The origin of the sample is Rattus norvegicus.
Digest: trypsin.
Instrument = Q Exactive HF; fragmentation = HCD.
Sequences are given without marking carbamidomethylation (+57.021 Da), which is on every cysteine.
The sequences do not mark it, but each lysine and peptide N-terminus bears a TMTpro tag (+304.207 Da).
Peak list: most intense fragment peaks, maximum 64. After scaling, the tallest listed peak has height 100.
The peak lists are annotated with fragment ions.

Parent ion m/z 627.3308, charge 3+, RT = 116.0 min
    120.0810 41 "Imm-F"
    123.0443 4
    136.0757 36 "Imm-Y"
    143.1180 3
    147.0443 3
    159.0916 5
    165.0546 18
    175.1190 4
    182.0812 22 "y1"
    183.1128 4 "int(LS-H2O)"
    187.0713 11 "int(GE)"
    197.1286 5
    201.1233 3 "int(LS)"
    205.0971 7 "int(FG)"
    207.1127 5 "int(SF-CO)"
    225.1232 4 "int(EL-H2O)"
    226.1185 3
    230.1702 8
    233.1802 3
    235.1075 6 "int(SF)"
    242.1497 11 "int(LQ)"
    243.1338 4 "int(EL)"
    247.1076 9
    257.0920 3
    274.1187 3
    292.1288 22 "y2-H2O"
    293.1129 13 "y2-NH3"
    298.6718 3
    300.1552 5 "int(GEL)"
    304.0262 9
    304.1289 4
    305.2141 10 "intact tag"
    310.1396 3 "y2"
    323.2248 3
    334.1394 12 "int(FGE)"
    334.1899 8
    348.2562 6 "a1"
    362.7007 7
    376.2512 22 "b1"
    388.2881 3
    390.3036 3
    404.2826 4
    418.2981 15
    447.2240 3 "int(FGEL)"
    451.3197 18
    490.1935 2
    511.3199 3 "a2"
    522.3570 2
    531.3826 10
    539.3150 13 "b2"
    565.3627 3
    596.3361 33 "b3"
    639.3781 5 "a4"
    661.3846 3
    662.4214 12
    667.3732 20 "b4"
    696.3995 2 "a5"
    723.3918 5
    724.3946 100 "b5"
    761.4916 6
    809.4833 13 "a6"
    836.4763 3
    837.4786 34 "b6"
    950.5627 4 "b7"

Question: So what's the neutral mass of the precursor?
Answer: Evaluating 3 × (m/z − 1.00728) gives 1878.971 Da.

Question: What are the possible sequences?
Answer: AYGAGLLSSFGELQY, very strong

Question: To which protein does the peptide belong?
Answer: Phenylalanine-4-hydroxylase (Pah, P04176), residues 342 to 356.

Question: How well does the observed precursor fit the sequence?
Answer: Error in ppm: +0.9 (calculated m/z 627.3302).